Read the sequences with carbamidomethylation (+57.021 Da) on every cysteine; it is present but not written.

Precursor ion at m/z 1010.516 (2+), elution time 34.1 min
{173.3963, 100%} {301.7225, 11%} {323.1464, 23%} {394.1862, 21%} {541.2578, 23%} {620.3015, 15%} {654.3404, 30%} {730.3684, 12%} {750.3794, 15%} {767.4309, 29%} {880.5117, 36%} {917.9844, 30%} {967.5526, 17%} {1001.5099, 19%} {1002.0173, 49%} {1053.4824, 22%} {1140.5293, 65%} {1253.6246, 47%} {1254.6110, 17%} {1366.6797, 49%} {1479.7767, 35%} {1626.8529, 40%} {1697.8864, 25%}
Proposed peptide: NAHAFLLLSYGNVSGTGGNK
Confidence in the match: strong
Other candidates: none
PTMs: none; Share of listed intensity explained: 81%; Cleavages seen: 9 of 19
Peak annotations: 323.1464 [b3] | 394.1862 [b4] | 541.2578 [b5] | 620.3015 [y7] | 654.3404 [b6] | 750.3794 [b7-NH3] | 767.4309 [b7] | 880.5117 [b8] | 917.9844 [y18²⁺] | 967.5526 [b9] | 1001.5099 [precursor-H2O²⁺] | 1002.0173 [precursor-NH3²⁺] | 1053.4824 [y11] | 1140.5293 [y12] | 1253.6246 [y13] | 1366.6797 [y14] | 1479.7767 [y15] | 1626.8529 [y16] | 1697.8864 [y17]

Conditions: Sample origin: Ferrimicrobium acidiphilum DSM 19497. Sample conditions: run type: fraction series; strain: DSM 19497; material: cells; fraction: basic reverse phase fraction 06. The enzyme used for digestion was trypsin. The instrument in this experiment was Orbitrap Fusion; ions were fragmented by HCD.